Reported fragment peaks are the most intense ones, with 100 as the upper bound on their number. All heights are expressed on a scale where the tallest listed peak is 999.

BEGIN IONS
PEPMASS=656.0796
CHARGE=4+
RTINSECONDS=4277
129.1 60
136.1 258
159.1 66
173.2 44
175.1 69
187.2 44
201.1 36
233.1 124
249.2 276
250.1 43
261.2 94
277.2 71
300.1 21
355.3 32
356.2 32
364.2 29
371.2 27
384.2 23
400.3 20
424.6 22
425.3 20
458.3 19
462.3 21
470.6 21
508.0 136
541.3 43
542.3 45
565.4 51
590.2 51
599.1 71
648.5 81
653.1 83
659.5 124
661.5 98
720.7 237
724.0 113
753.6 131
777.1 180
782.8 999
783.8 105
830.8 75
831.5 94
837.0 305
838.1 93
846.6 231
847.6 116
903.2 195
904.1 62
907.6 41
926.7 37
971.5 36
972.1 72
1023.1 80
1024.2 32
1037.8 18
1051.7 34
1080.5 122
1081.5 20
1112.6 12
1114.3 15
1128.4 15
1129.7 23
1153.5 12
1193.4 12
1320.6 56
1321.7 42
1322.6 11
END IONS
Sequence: LYSVNCHLNMETSDFLGGLRPVR (confident)
Modified residues: none
Monoisotopic mass: 2620.2890 Da
Explained intensity: 61%
Bonds covered: 14 of 22
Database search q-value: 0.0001
Species: Mus musculus
Neutral mass: 2620.289 Da
Interpreted peaks: 136.1 -> immonium Y, 175.1 -> y1, 249.2 -> a2, 277.2 -> b2, 364.2 -> b3, 371.2 -> y3, 508.0 -> y9++, 565.4 -> y10++, 653.1 -> b11++, 659.5 -> y12++, 720.7 -> y19+++, 724.0 -> y13++, 753.6 -> y20+++, 782.8 -> y21+++, 837.0 -> y22+++, 846.6 -> y15++, 903.2 -> y16++, 971.5 -> y17++, 1023.1 -> y18++, 1080.5 -> y19++

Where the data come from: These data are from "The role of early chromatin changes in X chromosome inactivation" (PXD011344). Sampled organism(s): Mus musculus. Recorded for this sample: strain: TX1072 female embryonic stem cell line or derived clone; material: embryonic stem cell nuclear extract; extract: anti-FLAG immunoprecipitation, on-bead digest. Cleavage enzyme: trypsin. Spectra from Orbitrap Fusion, fragmentation method HCD. Fragment m/z values are accurate only to about 0.5.